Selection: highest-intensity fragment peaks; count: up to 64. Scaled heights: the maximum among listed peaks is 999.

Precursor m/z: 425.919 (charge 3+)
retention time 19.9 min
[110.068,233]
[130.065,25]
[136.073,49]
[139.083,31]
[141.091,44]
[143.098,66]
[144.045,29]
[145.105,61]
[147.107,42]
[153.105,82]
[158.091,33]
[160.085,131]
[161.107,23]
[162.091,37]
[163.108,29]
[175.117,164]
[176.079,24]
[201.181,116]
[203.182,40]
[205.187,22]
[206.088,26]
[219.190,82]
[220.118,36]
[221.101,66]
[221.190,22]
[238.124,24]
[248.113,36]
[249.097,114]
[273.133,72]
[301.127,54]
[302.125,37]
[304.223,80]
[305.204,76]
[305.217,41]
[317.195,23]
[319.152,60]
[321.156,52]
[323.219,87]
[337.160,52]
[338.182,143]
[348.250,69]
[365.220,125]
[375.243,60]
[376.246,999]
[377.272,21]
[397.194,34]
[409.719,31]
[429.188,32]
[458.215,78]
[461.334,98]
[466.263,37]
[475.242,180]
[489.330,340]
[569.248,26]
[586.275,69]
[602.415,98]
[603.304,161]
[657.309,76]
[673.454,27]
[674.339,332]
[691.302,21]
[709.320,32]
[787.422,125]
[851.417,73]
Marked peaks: 110.068 immonium H; 136.073 immonium Y; 158.091 y1-17; 175.117 y1; 238.124 y3^2+; 273.133 int. HY-28; 301.127 int. HY; 321.156 y2-17; 337.160 int. AQH; 338.182 y2; 348.250 a1; 376.246 b1; 429.188 int. QHY; 458.215 y3-17; 461.334 a2; 475.242 y3; 489.330 b2; 586.275 y4-17; 602.415 b3; 603.304 y4; 657.309 y5-17; 673.454 b4; 674.339 y5; 787.422 y6
Peptide: [iTRAQ8plex]-ALLAQHYR (confidence 0.99)
Elemental formula: C51[13C]7H94N17[15N]O14 | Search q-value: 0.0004 | Protein match: UDP-N-acetylhexosamine pyrophosphorylase-like protein 1 (Uap1l1, Q3TW96) | Order not fixed by the main ion series: none

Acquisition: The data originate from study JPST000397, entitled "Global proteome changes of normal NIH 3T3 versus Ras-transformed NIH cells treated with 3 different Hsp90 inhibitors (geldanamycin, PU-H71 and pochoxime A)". Organism of origin: Mus musculus. Sample conditions: material: cultured fibroblast cells; time: 24 h treatment; medium: DMEM with 10% fetal bovine serum; mixed in run: normal NIH-3T3 and Ras-transformed NIH-3T3 cells treated with vehicle (DMSO), geldanamycin, PU-H71 or pochoxime A. Protease: trypsin. Instrument used: TripleTOF 5600.